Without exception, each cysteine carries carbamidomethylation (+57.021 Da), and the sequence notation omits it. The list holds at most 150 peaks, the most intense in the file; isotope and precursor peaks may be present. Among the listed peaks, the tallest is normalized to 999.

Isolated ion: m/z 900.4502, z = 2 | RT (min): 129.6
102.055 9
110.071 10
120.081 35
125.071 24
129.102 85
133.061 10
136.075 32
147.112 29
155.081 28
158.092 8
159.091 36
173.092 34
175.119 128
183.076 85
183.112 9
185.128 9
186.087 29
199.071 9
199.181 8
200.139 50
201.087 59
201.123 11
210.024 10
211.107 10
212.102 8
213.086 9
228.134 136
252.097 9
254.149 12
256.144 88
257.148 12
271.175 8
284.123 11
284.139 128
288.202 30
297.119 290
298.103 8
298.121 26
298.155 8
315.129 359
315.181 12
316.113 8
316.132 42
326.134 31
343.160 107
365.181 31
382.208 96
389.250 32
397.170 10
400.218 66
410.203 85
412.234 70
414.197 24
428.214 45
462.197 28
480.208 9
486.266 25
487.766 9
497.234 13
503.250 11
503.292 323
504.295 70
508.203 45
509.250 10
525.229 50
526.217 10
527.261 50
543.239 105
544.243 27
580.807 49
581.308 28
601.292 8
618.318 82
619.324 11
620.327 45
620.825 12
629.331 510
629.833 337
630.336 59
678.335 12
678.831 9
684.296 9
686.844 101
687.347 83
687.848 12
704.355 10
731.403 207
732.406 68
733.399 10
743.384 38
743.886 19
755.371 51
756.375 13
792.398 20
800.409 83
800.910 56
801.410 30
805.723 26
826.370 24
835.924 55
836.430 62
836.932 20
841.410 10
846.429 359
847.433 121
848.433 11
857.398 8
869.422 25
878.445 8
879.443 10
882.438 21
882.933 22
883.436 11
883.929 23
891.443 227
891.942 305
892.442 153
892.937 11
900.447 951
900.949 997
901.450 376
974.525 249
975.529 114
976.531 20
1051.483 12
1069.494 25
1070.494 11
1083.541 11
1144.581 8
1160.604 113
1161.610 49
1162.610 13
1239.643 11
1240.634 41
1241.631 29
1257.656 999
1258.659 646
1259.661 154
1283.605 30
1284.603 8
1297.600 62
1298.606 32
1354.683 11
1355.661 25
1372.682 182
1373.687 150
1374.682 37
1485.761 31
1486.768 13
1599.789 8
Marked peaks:
102.055: a1
158.092: y1-NH3
159.091: imm W
173.092: a2
175.119: y1
183.076: b2-H2O
186.087: int(AN)
200.139: int(NL-CO)
201.087: b2
213.086: int(DP)
228.134: int(NL)
256.144: int(PW-CO)
257.148: int(PW-CO) 13C
271.175: y2-NH3
284.139: int(PW)
288.202: y2
297.119: b3-H2O
298.103: b3-NH3
298.121: b3-H2O 13C
315.129: b3
315.181: int(WK)
316.132: b3 13C
343.160: int(NLD)
389.250: y3
400.218: a4
410.203: b4-H2O
412.234: int(PWK)
414.197: int(ANLD)
428.214: b4
486.266: y4-NH3
487.766: y8^2
503.292: y4
504.295: y4 13C
525.229: b5-H2O
526.217: b5-NH3
527.261: int(DPWK)
543.239: b5
544.243: b5 13C
580.807: y9^2
581.308: y9^2 13C
601.292: y5-NH3
618.318: y5
619.324: y5 13C
620.327: y10-H2O^2
620.825: y10-H2O^2 13C
629.331: y10^2
629.833: y10^2 13C
630.336: y10^2 13C2
678.335: y11-NH3^2
678.831: y11-NH3^2 13C
686.844: y11^2
687.347: y11^2 13C
687.848: y11^2 13C2
731.403: y6
732.406: y6 13C
743.384: y12^2
743.886: y12^2 13C
755.371: int(PWKDID)
756.375: int(PWKDID) 13C
800.409: y13^2
800.910: y13^2 13C
801.410: y13^2 13C2
826.370: b7
835.924: y14^2
836.430: y14^2 13C
836.932: y14^2 13C2
846.429: y7
847.433: y7 13C
848.433: y7 13C2
891.443: prec-H2O^2
891.942: prec-NH3^2
892.442: prec-NH3^2 13C
892.937: prec-NH3^2 13C2
900.447: prec^2
900.949: prec^2 13C
901.450: prec^2 13C2
974.525: y8
975.529: y8 13C
976.531: y8 13C2
1051.483: b9-H2O
1069.494: b9
1070.494: b9 13C
1160.604: y9
1161.610: y9 13C
1162.610: y9 13C2
1239.643: y10-H2O
1240.634: y10-NH3
1241.631: y10-NH3 13C
1257.656: y10
1258.659: y10 13C
1259.661: y10 13C2
1297.600: b11
1298.606: b11 13C
1354.683: y11-H2O
1355.661: y11-NH3
1372.682: y11
1373.687: y11 13C
1374.682: y11 13C2
1485.761: y12
1486.768: y12 13C
Sequence: EANLDPWKDIDNTLR, 99%
Modifications: none
Chemical formula: C78H122N22O27
Mass error: +0.5 ppm
Intensity explained: 92%
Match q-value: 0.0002
Observed mass: 1798.886 Da

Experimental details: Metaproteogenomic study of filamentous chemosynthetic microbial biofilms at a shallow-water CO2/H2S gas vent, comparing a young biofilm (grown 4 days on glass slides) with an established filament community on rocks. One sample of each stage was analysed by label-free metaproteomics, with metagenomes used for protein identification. Sample details: organism: microbial mat metagenome (Epsilon- and Gammaproteobacteria); material: filamentous microbial biofilm; setting: shallow-water marine gas vent, about 3 m depth; extract: total protein, Laemmli buffer and urea, in-gel trypsin digest; method: label-free nanoLC-MS/MS, C18, Q Exactive HF, data-dependent acquisition. Enzyme: trypsin.